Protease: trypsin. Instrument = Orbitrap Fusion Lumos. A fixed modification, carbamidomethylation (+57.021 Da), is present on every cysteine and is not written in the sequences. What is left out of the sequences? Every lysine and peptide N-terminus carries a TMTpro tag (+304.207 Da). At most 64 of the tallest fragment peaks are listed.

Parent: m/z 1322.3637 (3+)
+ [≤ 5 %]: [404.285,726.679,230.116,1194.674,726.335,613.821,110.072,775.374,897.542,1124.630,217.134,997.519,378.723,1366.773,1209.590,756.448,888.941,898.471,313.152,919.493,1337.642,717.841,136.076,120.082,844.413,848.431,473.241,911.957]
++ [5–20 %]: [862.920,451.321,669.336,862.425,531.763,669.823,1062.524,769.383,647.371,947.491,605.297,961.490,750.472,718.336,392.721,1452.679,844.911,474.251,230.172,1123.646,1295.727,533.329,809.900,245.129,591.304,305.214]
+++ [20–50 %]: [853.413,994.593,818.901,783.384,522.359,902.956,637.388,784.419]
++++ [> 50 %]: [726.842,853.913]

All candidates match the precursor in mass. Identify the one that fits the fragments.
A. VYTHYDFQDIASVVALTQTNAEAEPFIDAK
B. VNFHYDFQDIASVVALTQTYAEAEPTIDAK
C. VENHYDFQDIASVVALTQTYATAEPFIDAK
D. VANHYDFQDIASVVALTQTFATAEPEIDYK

C

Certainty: secure, 99%
Annotated peaks: 110.072 imm H, 120.082 imm F, 136.076 imm Y, 217.134 int PF-CO, 230.116 int TQ, 245.129 int PF, 305.214 whole tag, 392.721 b4++, 404.285 b1, 451.321 y1, 473.241 int PFID, 474.251 b5++, 522.359 y2, 531.763 b6++, 533.329 b2, 605.297 b7++, 637.388 y3, 647.371 b3, 669.336 b8++, 717.841 b9-H2O++, 718.336 b9-NH3++, 726.842 b9++, 750.472 y4, 783.384 b10++, 809.900 b11-H2O++, 818.901 b11++, 853.413 b12-H2O++, 853.913 b12-NH3++, 862.425 b12++, 862.920 b12++ isotope, 897.542 y5, 902.956 b13-H2O++, 911.957 b13++, 947.491 b5, 961.490 b14++, 994.593 y6, 1062.524 b6, 1123.646 y7, 1194.674 y8, 1209.590 b7, 1295.727 y9, 1337.642 b8, 1366.773 y10, 1452.679 b9